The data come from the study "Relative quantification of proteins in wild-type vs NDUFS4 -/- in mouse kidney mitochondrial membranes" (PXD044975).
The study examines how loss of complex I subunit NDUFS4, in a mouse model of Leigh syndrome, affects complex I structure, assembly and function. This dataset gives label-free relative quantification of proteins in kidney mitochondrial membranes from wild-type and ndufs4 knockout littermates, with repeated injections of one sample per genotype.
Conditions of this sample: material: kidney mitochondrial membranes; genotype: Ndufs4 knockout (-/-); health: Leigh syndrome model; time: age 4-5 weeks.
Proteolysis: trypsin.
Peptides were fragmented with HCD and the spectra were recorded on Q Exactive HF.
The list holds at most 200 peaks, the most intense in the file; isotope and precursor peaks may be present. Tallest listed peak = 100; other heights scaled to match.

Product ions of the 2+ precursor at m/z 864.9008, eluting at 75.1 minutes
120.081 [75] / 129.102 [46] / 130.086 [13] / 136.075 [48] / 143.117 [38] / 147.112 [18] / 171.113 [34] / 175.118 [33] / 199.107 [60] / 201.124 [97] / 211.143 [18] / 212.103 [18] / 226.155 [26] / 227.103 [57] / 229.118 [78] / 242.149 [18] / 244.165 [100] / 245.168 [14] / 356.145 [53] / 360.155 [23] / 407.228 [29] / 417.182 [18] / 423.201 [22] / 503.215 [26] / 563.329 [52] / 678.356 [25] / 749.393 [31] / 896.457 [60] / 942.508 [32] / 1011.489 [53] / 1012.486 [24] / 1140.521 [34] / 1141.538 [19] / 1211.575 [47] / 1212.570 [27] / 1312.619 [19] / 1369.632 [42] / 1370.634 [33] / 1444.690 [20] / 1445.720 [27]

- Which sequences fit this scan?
  * DLMGTAEDFADQFLR: 99%

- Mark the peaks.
  Imm-F 120.081; y1 175.118; a2 201.124; b2 229.118; b3 360.155; b4 417.182; y4 563.329; y5 678.356; y6 749.393; y7 896.457; y8 1011.489; y8 iso1 1012.486; y9 1140.521; y10 1211.575; y10 iso1 1212.570; y11 1312.619; y12 1369.632; y12 iso1 1370.634

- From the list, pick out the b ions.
  b2, b3 and b4.

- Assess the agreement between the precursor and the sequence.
  Against the calculated m/z of 864.8985, the error is +2.6 ppm.